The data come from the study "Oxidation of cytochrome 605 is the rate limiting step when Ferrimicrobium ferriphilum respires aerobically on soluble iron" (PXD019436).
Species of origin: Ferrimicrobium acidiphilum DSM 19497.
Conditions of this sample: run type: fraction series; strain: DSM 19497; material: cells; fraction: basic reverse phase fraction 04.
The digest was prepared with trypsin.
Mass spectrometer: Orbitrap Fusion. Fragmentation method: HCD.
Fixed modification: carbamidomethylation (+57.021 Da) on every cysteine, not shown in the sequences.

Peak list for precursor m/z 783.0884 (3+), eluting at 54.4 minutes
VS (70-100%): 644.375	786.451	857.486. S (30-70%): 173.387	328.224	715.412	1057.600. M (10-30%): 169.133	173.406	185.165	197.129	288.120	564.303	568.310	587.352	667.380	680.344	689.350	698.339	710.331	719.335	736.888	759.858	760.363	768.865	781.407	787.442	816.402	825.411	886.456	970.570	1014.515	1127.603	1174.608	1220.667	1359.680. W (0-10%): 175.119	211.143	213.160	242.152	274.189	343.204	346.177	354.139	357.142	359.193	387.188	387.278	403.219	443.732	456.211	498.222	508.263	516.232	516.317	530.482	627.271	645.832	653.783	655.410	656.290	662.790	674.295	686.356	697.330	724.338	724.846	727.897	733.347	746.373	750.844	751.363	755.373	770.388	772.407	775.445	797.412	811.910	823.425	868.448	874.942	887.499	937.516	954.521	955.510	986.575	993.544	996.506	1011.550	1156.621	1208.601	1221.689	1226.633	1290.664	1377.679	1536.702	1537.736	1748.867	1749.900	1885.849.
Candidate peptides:
#1 TADVEGTLVQIYSLAAAGAEIVR, 99%
Chemical formula: C103H171N27O35 | Theoretical neutral mass: 2346.2431 Da | Error: +0.1 ppm | Explained intensity: 47% | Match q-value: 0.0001 | Source protein: 4-hydroxy-3-methylbut-2-en-1-yl diphosphate synthase (flavodoxin) (ispG, A0A0D8FYI6) | Species: Ferrimicrobium acidiphilum | Measured neutral mass: 2346.243 Da | Stretches of unproven order: T1-D3, G6-T7, L8-V9, E20-I21
Ions assigned: 175.12 [y1] | 185.17 [internal LV-CO] | 213.16 [internal LV] | 242.15 [internal QI] | 274.19 [y2] | 288.12 [b3] | 359.19 [a4] | 387.19 [b4] | 498.22 [b5-H2O] | 516.23 [b5] | 516.32 [y4] | 587.35 [y5] | 644.38 [y6] | 656.29 [b7-H2O] | 667.38 [y13++] | 674.30 [b7] | 715.41 [y7] | 786.45 [y8] | 857.49 [y9] | 868.45 [b9-H2O] | 886.46 [b9] | 970.57 [y10] | 996.51 [b10-H2O] | 1014.52 [b10] | 1057.60 [y11] | 1127.60 [b11] | 1220.67 [y12] | 1290.66 [b12] | 1359.68 [b13-H2O]